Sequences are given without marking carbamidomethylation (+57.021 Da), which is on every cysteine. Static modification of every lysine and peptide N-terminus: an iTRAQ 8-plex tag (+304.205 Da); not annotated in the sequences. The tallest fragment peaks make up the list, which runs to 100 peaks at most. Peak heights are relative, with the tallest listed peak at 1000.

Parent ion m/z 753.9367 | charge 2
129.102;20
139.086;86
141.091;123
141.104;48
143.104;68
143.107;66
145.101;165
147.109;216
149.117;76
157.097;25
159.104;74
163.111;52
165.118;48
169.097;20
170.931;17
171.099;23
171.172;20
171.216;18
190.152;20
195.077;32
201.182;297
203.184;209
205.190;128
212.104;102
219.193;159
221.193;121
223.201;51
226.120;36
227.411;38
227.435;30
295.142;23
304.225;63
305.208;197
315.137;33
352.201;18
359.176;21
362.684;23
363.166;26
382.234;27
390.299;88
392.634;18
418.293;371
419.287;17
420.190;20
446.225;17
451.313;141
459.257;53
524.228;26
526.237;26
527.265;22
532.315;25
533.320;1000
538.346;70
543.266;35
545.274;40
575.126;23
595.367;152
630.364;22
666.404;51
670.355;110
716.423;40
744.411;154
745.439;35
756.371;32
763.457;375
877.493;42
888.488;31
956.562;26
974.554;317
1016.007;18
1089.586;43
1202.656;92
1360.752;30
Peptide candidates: {"IDPNPAGSK": "99%"}
Modified residues: only the fixed ones; Chemical formula: C52[13C]14H111N17[15N]2O20; Explained intensity: 51%; Cleavages seen: 8 of 8; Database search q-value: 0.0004; Observed mass: 1505.859 Da; Residues whose order the peaks leave open: none
Annotated peaks: 533.32 b2; 763.46 y5; 418.29 b1; 974.55 y7; 305.21 whole tag; 744.41 b4; 595.37 y3; 451.31 y1; 212.10 int PN; 390.30 a1; 538.35 y2; 666.40 y4; 1089.59 y8; 877.49 y6; 716.42 a4; 745.44 y5-18; 382.23 y5(2+); 630.36 b3; 169.10 int PA

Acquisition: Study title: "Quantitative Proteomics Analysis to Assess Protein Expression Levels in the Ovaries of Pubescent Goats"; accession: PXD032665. Derived from Capra hircus. Sample details: strain: Anhui white goat; material: ovary; itraq mix: prepubertal and pubertal ovaries. Protease for the digest: trypsin. The mass spectrometer was Q Exactive HF.